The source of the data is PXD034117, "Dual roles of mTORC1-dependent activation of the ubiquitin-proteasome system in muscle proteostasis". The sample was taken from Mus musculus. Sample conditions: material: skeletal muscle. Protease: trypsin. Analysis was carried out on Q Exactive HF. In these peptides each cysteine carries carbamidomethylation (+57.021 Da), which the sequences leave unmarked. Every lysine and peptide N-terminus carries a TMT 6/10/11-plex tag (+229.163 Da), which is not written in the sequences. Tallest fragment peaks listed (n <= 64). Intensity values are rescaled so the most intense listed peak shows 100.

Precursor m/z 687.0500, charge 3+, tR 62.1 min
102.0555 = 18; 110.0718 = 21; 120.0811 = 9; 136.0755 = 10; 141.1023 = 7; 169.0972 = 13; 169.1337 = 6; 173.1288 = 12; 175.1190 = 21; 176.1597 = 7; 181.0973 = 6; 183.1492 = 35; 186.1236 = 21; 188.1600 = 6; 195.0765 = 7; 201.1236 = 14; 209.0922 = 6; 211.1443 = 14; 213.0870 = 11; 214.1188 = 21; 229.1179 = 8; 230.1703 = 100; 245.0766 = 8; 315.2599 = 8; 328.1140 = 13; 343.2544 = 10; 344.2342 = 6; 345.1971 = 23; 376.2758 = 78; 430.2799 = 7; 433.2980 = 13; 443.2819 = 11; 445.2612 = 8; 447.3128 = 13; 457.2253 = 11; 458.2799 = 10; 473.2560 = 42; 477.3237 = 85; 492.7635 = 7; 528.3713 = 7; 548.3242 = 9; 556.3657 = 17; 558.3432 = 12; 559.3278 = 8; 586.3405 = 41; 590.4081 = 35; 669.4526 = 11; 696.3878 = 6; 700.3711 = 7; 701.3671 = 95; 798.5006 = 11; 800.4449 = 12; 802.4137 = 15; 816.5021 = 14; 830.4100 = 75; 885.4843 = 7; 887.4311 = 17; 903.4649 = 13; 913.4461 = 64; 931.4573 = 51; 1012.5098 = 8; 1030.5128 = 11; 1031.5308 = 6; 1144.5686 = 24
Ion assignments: 102.06 [imm. E] | 173.13 [int. TV-28] | 183.15 [int. PL-28] | 186.12 [int. VN-28] | 201.12 [int. TV] | 211.14 [int. PL] | 214.12 [int. VN] | 229.12 [int. LD] | 230.17 [intact tag] | 245.08 [int. DE] | 344.23 [y4^2] | 345.20 [b1] | 376.28 [y1] | 445.26 [a2] | 473.26 [b2] | 477.32 [y2] | 558.34 [a3] | 586.34 [b3] | 590.41 [y3] | 669.45 [y4-18] | 701.37 [b4] | 802.41 [a5] | 816.50 [y5] | 830.41 [b5] | 903.46 [a6] | 913.45 [b6-18] | 931.46 [b6] | 1012.51 [b7-18] | 1144.57 [b8]
Interpretation: DQLDETVNVEPLTK [99%]
Elemental formula: C84[13C]8H153N19[15N]2O31 | Monoisotopic mass: 2058.1250 Da | Matched intensity: 73% | Bonds covered: 12 of 13 | Organism: Mus musculus